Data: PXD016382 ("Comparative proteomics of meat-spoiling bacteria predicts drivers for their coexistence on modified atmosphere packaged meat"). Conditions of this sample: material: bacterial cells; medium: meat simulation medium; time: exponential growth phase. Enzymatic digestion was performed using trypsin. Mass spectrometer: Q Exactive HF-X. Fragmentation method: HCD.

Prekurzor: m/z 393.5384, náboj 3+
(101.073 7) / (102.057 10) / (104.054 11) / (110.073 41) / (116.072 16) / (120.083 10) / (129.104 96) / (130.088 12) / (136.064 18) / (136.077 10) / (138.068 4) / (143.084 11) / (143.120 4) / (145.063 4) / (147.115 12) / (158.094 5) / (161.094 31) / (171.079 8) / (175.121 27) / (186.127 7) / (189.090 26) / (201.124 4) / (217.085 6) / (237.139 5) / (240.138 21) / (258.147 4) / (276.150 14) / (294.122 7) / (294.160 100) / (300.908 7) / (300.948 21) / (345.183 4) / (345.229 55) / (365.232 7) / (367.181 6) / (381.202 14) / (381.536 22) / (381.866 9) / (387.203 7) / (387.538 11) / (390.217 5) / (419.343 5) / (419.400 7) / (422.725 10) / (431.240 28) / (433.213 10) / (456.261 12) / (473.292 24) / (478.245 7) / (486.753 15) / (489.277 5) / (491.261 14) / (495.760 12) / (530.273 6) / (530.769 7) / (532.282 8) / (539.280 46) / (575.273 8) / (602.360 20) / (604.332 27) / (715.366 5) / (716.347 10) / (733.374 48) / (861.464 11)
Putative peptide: TSEKEMQGIR - firm
Molecular formula: C47H83N15O18S
Calculated monoisotopic mass: 1177.5761 Da
Mass error: +14.6 ppm
Cleavages seen: 8 of 9
Order not shown by the fragments: G8-I9
Assigned peaks: 101.073 is Q immonium | 102.057 is E immonium | 104.054 is M immonium | 158.094 is y(1)-NH3 | 161.094 is a(2) | 171.079 is b(2)-H2O | 175.121 is y(1) | 189.090 is b(2) | 217.085 is internal-SE | 240.138 is internal-EK-H2O | 258.147 is internal-EK | 294.160 is y(5)-NH3++ | 345.183 is internal-SEK | 345.229 is y(3) | 387.538 is p-H2O+++ | 422.725 is y(7)-NH3++ | 431.240 is y(7)++ | 456.261 is y(4)-NH3 | 473.292 is y(4) | 486.753 is y(8)-H2O++ | 495.760 is y(8)++ | 530.273 is y(9)-H2O++ | 530.769 is y(9)-NH3++ | 539.280 is y(9)++ | 575.273 is b(5) | 604.332 is y(5) | 715.366 is y(6)-H2O | 716.347 is y(6)-NH3 | 733.374 is y(6) | 861.464 is y(7)